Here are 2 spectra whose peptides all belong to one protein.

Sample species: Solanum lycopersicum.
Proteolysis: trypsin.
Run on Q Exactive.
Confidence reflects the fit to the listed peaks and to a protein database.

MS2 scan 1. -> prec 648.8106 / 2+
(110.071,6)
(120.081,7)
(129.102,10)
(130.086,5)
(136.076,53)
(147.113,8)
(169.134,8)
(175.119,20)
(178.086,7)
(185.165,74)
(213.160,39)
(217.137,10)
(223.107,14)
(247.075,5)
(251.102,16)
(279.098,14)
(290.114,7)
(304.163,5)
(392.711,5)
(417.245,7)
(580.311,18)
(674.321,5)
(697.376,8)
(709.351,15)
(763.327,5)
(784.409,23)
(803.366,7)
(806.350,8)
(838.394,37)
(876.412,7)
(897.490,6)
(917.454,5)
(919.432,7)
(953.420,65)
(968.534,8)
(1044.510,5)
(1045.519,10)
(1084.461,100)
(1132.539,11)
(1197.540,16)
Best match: VLMDEEYLER [near certain, 99%]
Fragment assignments: 175.119 y(1) | 304.163 y(2) | 417.245 y(3) | 580.311 y(4) | 709.351 y(5) | 838.394 y(6) | 953.420 y(7) | 1084.461 y(8) | 1197.540 y(9) | 213.160 b(2) | 185.165 a(2) | 247.075 int(MD) | 136.076 imm Y

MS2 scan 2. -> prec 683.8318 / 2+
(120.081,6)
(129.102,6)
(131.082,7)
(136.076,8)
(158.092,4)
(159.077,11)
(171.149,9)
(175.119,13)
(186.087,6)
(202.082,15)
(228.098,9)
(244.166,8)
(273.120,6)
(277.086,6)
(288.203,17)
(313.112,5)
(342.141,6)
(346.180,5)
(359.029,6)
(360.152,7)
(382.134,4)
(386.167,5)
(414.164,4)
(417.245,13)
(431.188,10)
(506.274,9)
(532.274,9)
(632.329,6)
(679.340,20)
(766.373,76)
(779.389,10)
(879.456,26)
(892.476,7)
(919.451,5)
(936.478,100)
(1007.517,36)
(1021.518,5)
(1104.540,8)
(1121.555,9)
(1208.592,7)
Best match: ASSNAGLSFDEIR [near certain, 99%]
Fragment assignments: 175.119 y(1) | 288.203 y(2) | 417.245 y(3) | 532.274 y(4) | 679.340 y(5) | 766.373 y(6) | 879.456 y(7) | 936.478 y(8) | 1007.517 y(9) | 1121.555 y(10) | 1208.592 y(11) | 159.077 b(2) | 360.152 b(4) | 431.188 b(5) | 158.092 y(1)-17 | 919.451 y(8)-17 | 1104.540 y(10)-17 | 228.098 b(3)-18 | 342.141 b(4)-18 | 414.164 b(5)-17 | 131.082 a(2) | 186.087 int(NA) | 202.082 int(SN) | 273.120 int(SNA) | 120.081 imm F

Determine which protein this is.
GLYCOALKALOID METABOLISM 4 (GAME4, A0A3Q7J325).

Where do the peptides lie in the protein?
VLMDEEYLER (106-115), ASSNAGLSFDEIR (335-347).

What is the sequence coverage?
Together they cover 23 out of 487 residues (5%).